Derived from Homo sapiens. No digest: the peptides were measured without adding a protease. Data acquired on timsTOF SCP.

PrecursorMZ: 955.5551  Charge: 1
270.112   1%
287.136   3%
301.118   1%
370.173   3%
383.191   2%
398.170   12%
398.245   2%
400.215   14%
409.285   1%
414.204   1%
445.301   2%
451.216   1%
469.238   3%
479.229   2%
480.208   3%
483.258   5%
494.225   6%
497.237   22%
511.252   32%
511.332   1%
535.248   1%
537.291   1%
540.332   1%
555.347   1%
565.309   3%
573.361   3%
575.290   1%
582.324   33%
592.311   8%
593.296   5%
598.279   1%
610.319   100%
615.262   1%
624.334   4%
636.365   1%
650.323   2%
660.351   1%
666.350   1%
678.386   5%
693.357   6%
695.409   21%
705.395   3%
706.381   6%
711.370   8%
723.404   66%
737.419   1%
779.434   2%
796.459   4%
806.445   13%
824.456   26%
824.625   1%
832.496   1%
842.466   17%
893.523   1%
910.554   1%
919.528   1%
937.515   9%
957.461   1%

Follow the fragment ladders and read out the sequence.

Converting the precursor at m/z 955.5551 (1+) to neutral mass gives 954.548 Da.

y series read C-terminus first; origin at water plus a proton (19.018):
y 445.301: +426.283 = residues not identified by this step
y 573.361: +128.060 = Q
y 842.466: +269.105 = residues not identified by this step
Final y -> MH+: 113.09 = L/I

b fragments, read from the N-terminus, starting with one proton (1.007):
b 383.191: +382.184 = residues not identified by this step
b 511.252: +128.061 = Q
b 610.319: +99.067 = V
b 723.404: +113.085 = L/I
b 824.456: +101.052 = T
Spacing between the final b ion and MH+ minus water: 113.09 = L/I

Together the steps give L[269.105]QVLTL, with each open stretch written as its mass. Leu and Ile weigh the same, so both are written L.

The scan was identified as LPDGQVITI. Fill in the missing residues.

Gap 269.105 -> PDG (269.101)
Calculated mass 954.539 Da; observed 954.548 Da.

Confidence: 0.99
Peaks accounted for:
445.301 → y4
573.361 → y5
842.466 → y8
383.191 → b4
511.252 → b5
610.319 → b6
723.404 → b7
824.456 → b8
555.347 → y5-H2O
494.225 → b5-NH3
592.311 → b6-H2O
593.296 → b6-NH3
705.395 → b7-H2O
706.381 → b7-NH3
806.445 → b8-H2O
483.258 → a5
582.324 → a6
695.409 → a7
796.459 → a8
270.112 → internal PDG
301.118 → internal DGQ
398.170 → internal PDGQ
398.245 → internal GQVI
497.237 → internal PDGQV